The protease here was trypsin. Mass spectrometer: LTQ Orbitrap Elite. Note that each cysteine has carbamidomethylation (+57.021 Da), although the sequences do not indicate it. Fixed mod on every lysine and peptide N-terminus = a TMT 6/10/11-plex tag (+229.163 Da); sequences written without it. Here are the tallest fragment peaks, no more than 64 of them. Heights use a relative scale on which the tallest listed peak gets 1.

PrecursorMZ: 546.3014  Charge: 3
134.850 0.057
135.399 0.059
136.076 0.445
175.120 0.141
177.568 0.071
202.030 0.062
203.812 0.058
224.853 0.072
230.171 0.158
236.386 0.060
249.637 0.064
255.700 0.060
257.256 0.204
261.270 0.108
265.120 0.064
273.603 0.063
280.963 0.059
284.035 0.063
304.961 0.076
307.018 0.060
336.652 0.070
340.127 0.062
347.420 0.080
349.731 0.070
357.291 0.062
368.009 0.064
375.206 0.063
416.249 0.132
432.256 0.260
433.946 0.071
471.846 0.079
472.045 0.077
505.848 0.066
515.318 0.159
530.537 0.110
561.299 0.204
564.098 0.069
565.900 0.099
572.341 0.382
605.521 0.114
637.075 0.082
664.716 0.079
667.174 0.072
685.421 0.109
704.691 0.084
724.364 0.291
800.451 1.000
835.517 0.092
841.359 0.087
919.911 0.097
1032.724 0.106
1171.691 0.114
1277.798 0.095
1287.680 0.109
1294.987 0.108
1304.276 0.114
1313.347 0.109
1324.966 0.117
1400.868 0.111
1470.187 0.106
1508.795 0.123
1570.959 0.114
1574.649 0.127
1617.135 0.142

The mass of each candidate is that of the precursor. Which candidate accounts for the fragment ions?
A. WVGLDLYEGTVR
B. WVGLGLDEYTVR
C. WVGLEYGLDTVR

Option A. Matches (b and y ions) = 9 for A, 5 for B and 5 for C.

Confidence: 0.99
Fragment ions: 136.076 = imm Y | 175.120 = y1 | 230.171 = whole tag | 416.249 = b1 | 432.256 = y4 | 515.318 = b2 | 561.299 = y5 | 572.341 = b3 | 685.421 = b4 | 724.364 = y6 | 800.451 = b5